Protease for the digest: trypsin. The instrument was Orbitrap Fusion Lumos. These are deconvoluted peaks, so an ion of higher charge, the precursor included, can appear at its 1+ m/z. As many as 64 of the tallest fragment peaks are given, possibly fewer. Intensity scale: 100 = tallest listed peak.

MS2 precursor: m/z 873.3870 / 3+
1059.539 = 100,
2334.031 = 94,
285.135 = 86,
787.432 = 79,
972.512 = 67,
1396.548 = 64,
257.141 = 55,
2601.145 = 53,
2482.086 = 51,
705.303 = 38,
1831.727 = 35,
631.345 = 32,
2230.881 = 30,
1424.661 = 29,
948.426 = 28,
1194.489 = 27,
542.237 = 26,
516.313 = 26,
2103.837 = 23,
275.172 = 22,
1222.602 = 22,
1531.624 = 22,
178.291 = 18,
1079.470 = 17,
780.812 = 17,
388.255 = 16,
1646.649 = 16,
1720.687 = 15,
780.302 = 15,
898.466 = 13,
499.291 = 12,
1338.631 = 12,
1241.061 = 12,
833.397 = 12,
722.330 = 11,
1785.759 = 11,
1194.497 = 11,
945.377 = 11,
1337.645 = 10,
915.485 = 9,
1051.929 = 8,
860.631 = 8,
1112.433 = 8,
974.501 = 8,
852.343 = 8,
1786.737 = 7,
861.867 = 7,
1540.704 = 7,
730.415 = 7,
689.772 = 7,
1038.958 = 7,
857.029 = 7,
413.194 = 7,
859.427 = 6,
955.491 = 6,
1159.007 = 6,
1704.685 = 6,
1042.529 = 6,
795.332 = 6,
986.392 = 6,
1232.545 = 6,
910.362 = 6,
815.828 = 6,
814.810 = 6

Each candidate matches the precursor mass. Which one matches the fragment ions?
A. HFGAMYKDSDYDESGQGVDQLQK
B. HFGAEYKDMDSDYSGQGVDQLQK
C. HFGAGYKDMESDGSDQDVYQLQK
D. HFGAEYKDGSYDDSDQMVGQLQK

Which one? B, HFGAEYKDMDSDYSGQGVDQLQK.

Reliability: 99%
Peak assignments: a2 at 257.141, y2 at 275.172, b2 at 285.135, y3 at 388.255, b4 at 413.194, y4-NH3 at 499.291, y4 at 516.313, b5 at 542.237, y5 at 631.345, b12-H2O++ at 689.772, b6 at 705.303, y6 at 730.415, b13++ at 780.302, y7 at 787.432, b14-H2O++ at 814.810, b7 at 833.397, b15++ at 852.343, y8-NH3 at 898.466, y8 at 915.485, b8 at 948.426, y9-NH3 at 955.491, y9 at 972.512, y18++ at 1038.958, y10-NH3 at 1042.529, b19++ at 1051.929, y10 at 1059.539, b9 at 1079.470, y21-NH3++ at 1159.007, b10 at 1194.489, y11 at 1222.602, y22-NH3++ at 1232.545, y22++ at 1241.061, y12 at 1337.645, b12 at 1396.548, y13 at 1424.661, b14 at 1646.649, y16 at 1785.759, b16 at 1831.727, b20 at 2230.881, y21 at 2334.031